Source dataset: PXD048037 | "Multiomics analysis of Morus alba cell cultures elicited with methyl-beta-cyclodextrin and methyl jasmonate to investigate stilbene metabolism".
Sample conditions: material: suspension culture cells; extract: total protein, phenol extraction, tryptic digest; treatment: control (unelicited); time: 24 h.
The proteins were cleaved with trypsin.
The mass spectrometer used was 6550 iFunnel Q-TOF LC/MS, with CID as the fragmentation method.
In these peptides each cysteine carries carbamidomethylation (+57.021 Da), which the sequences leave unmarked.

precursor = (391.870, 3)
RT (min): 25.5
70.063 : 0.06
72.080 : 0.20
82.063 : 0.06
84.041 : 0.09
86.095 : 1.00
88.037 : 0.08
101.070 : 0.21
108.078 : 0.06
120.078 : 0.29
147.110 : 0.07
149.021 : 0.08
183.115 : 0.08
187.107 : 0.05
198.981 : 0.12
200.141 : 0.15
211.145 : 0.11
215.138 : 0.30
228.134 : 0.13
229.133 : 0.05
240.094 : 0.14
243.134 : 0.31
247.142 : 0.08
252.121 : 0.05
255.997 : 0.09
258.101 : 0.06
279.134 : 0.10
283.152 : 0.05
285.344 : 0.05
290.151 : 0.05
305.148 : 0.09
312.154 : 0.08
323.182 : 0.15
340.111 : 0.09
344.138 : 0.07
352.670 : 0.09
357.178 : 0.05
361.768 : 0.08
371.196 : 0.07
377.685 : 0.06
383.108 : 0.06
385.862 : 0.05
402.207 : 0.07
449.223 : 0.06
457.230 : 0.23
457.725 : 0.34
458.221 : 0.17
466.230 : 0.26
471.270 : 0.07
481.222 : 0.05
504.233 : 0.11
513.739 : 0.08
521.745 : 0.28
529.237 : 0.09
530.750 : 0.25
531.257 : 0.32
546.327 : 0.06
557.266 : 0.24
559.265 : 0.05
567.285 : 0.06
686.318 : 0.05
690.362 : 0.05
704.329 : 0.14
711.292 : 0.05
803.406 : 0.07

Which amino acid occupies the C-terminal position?
K = lysine.

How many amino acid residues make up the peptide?
Number of residues: 10.

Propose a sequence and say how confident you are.
LEQVFSEHGK
Est. probability: 99%
Also possible: none

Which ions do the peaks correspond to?
imm. V = 72.080, imm. L/I = 86.095, imm. Q = 101.070, imm. F = 120.078, y1+ = 147.110, y2-NH3+ = 187.107, a2+ = 215.138, internal-QV = 228.134, b2+ = 243.134, internal-VF = 247.142, y5++ = 279.134, y3-H2O+ = 323.182, y6++ = 352.670, internal-EQV = 357.178, b3+ = 371.196, prec-H2O+++ = 385.862, y7++ = 402.207, y8-H2O++ = 457.230, y8-NH3++ = 457.725, y8++ = 466.230, y9-H2O++ = 521.745, y9++ = 530.750, y9++ isotope = 531.257, y5+ = 557.266, y6-H2O+ = 686.318, y6+ = 704.329, y7+ = 803.406

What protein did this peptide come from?
31 kDa ribonucleoprotein (L484_017695, W9SGL6, Morus notabilis), residues 241 to 250; the same sequence is also encoded elsewhere (other genes: 1).

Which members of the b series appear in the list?
b2 and b3.